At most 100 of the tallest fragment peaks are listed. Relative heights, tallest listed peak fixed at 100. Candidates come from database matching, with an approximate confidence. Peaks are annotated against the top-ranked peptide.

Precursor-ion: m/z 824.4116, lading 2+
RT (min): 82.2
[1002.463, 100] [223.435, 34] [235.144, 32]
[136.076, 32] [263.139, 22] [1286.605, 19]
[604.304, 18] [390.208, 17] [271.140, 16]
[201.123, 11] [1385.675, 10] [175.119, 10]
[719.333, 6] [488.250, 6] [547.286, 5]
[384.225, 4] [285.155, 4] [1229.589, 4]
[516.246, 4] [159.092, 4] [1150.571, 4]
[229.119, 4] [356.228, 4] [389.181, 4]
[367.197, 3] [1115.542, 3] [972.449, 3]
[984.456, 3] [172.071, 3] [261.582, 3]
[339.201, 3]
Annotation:
imm Y	136.076
imm W	159.092
int GN	172.071
y1	175.119
a2	235.144
b2	263.139
int VGN	271.140
int GNL	285.155
int VGNL	384.225
y3	390.208
b5-NH3	516.246
y5	604.304
y6	719.333
y8-H2O	984.456
y8	1002.463
y9	1115.542
y10	1229.589
y11	1286.605
y12	1385.675
Potential peptides:
  VYVGNLPWDVDNTR	99%
Chemical formula: C74H110N20O23
Precursor error: +2.0 ppm
Cleavages seen: 9 of 13
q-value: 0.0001
Source protein: RRM domain-containing protein (KK1_031795, A0A151RVR3)
Position in protein: 206-219
Taxon: Cajanus cajan

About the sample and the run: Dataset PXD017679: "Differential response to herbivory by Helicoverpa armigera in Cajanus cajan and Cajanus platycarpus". Species sampled: Cajanus cajan. The sample: material: leaf. Protein cleavage by trypsin. Instrument used: Q Exactive HF.